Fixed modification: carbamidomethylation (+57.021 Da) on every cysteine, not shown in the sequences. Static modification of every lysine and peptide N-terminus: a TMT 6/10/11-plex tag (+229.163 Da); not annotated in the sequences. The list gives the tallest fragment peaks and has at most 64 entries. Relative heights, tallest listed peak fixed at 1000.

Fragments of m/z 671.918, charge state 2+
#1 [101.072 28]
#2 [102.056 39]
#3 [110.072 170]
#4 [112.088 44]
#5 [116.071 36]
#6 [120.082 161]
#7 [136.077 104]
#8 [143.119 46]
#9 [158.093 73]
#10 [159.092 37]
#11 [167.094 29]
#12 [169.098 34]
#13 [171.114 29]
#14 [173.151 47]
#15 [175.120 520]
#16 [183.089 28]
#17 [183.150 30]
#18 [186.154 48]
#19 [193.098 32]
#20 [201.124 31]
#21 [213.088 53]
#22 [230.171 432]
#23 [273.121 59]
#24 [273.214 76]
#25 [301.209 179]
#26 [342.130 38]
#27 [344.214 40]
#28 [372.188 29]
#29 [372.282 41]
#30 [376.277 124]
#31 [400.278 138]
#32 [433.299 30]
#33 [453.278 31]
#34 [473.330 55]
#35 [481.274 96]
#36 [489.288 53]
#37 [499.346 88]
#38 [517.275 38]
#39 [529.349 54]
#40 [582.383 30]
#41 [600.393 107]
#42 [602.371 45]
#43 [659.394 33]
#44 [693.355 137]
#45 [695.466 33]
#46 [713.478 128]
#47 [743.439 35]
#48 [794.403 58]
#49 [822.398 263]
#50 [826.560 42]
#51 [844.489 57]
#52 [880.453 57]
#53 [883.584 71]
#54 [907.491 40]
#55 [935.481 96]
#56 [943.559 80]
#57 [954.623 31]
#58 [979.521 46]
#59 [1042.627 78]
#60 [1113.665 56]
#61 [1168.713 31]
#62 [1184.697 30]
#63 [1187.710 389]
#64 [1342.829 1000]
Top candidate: AVVTLIGAVDR
Confidence in the match: confident
Elemental formula: C57[13C]4H108N15[15N]O17 | Bonds covered: 9 of 10 | Protein: Insulinase family protein (H16_A0365, Q0KEQ5) | Residues: 225-235 | Taxon: Cupriavidus necator
Assignments: 175.12 [y1+] | 517.28 [y5+] | 743.44 [y7+] | 844.49 [y8+] | 943.56 [y9+] | 1042.63 [y10+] | 301.21 [b1+] | 400.28 [b2+] | 499.35 [b3+] | 600.39 [b4+] | 713.48 [b5+] | 826.56 [b6+] | 883.58 [b7+] | 954.62 [b8+] | 1168.71 [b10+] | 158.09 [y1-NH3+] | 273.12 [y2-NH3+] | 372.19 [y3-NH3+] | 582.38 [b4-H2O+] | 695.47 [b5-H2O+] | 273.21 [a1+] | 372.28 [a2+] | 1342.83 [prec+] | 112.09 [imm R-NH3] | 230.17 [tag ion]

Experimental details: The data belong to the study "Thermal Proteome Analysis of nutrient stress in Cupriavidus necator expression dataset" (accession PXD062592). Sample origin: Cupriavidus necator H16. The sample: strain: H16; material: cells. The protease here was trypsin. Spectrometer: Q Exactive. Fragment peaks have been charge-reduced to 1+ wherever their charge could be determined.